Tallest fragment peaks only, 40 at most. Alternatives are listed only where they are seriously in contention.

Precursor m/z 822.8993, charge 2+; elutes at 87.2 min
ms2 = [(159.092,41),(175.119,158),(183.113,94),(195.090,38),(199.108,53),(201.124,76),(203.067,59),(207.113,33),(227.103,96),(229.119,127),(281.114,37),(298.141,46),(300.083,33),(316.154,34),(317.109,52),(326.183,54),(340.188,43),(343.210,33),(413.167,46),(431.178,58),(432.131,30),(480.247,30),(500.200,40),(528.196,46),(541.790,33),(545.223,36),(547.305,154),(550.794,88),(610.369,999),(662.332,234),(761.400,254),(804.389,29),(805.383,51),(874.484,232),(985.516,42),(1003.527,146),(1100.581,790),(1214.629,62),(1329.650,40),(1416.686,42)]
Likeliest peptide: LDSDNPELVDC[Carbamidomethyl]LVR (confidence 0.99)
PTMs: carbamidomethylation on C11
Chemical formula: C68H113N19O26S
Monoisotopic mass: 1643.7825 Da
Intensity explained: 66%
Cleavages seen: 10 of 13
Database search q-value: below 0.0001
Protein: N-alpha-acetyltransferase 15, NatA auxiliary subunit (A0A8R1WJQ2)
Measured neutral mass: 1643.784 Da
Annotation: 175.119 is y1 | 547.305 is y4 | 662.332 is y5 | 761.400 is y6 | 874.484 is y7 | 1003.527 is y8 | 1100.581 is y9 | 550.794 is y9++ | 1214.629 is y10 | 1329.650 is y11 | 1416.686 is y12 | 229.119 is b2 | 316.154 is b3 | 431.178 is b4 | 545.223 is b5 | 985.516 is y8-H2O | 541.790 is y9-H2O++ | 298.141 is b3-H2O | 413.167 is b4-H2O | 528.196 is b5-NH3 | 201.124 is a2 | 199.108 is int PE-CO | 203.067 is int DS | 227.103 is int PE | 317.109 is int SDN | 340.188 is int PEL

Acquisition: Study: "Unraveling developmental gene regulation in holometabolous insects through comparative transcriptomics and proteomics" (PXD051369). Origin (species): Bombyx mori. Digestion protease: trypsin. Instrument used: Orbitrap Exploris 480. Fragmentation used: HCD.